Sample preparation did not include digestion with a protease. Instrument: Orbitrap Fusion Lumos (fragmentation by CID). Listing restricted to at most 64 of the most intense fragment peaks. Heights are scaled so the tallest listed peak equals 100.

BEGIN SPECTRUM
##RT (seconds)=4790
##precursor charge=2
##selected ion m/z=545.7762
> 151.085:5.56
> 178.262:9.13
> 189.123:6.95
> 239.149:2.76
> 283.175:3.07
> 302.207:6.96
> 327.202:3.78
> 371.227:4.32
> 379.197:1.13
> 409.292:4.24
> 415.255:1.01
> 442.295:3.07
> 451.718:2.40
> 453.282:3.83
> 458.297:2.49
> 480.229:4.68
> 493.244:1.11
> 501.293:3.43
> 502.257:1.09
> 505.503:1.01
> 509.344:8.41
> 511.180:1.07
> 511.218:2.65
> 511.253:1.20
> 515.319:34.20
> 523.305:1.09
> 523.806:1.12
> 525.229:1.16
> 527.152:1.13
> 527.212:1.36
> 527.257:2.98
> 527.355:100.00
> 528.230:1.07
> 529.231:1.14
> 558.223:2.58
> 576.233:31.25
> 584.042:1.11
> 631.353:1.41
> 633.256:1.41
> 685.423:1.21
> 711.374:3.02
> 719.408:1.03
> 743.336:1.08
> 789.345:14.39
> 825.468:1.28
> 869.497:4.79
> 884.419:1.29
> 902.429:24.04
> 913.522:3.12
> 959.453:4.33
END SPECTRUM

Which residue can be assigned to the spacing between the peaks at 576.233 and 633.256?
The interval measures 57.023 and matches glycine (G), residue mass 57.021.

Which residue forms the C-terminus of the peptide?
The residue is leucine or isoleucine (L/I).

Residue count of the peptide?
11 residues in total.

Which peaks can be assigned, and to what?
189.123,y_2
302.207,y_3
458.297,y_5
515.319,y_6
685.423,y_8
576.233,b_5
633.256,b_6
789.345,b_8
902.429,b_9
959.453,b_10
558.223,b_5-H2O
884.419,b_9-H2O
327.202,internal-IGGV

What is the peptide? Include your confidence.
1. EEM[Oxidation]GIGGVLGL	confident, 99%

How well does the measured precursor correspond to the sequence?
Taking 545.7761 as the calculated m/z, the error equals +0.2 ppm.